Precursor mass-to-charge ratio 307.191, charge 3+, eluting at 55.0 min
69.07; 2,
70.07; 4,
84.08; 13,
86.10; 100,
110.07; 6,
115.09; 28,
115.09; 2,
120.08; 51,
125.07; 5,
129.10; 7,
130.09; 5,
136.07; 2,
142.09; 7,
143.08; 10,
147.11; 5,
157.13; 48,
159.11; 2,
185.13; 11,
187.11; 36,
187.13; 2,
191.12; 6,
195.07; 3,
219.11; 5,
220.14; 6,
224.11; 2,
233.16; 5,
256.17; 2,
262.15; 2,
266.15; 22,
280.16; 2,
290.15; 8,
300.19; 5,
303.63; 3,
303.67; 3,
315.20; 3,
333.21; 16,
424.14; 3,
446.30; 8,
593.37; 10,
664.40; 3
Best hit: ALAAFLK[Carboxymethyl]K
How sure: 75%
Annotated peaks: {"immonium L/I": 86.10, "immonium F": 120.08, "a2": 157.13, "internal AA-CO": 115.09, "y2": 333.21, "immonium K-NH3": 84.08, "b2": 185.13, "y4": 593.37, "internal AA": 143.08, "y3": 446.30, "internal AAF": 290.15, "y1-H2O": 129.10, "internal AF-CO": 191.12, "y1": 147.11, "internal AF": 219.11, "y1-NH3": 130.09, "internal LK[Carboxymethyl]": 300.19, "y5": 664.40, "y2-H2O": 315.20, "b3": 256.17}

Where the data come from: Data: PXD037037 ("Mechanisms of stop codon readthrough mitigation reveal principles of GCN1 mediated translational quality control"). Species listed for the study: Caenorhabditis elegans and Homo sapiens. Digested with trypsin. Spectra from Q Exactive HF, fragmentation method HCD.